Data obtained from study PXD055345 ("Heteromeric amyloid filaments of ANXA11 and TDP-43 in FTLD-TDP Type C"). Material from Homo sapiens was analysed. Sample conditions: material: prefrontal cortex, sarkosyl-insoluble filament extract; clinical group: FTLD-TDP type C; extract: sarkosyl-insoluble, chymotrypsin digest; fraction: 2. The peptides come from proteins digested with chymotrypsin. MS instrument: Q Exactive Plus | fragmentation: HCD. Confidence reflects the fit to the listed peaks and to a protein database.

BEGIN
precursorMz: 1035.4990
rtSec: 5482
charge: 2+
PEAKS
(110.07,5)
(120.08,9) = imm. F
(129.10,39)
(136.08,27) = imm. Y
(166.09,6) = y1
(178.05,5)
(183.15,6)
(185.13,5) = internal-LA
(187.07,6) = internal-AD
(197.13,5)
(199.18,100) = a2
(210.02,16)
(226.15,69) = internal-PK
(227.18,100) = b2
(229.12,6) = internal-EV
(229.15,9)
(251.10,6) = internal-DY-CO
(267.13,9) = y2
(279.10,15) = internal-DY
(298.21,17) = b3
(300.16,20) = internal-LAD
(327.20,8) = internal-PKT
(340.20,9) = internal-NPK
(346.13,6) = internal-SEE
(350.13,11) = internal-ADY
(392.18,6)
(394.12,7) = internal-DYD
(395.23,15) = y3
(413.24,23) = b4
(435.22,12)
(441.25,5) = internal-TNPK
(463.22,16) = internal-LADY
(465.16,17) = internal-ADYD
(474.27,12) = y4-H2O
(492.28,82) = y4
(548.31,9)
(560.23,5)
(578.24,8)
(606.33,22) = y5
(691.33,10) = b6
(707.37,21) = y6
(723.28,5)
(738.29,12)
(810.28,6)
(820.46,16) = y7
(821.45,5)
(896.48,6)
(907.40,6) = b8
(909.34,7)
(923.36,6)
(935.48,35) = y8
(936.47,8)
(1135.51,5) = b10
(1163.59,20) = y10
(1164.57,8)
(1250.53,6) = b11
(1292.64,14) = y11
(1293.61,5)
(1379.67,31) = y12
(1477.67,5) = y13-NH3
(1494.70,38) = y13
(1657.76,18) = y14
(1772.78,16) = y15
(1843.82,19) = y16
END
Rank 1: ILADYDSEEVDLTNPKTF - high
Modified residues: none
Molecular formula: C92H140N20O34
Monoisotopic mass: 2068.9841 Da
Bond coverage: 15 of 17
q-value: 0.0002
Neutral mass: 2068.983 Da
Order not shown by the fragments: E9-V10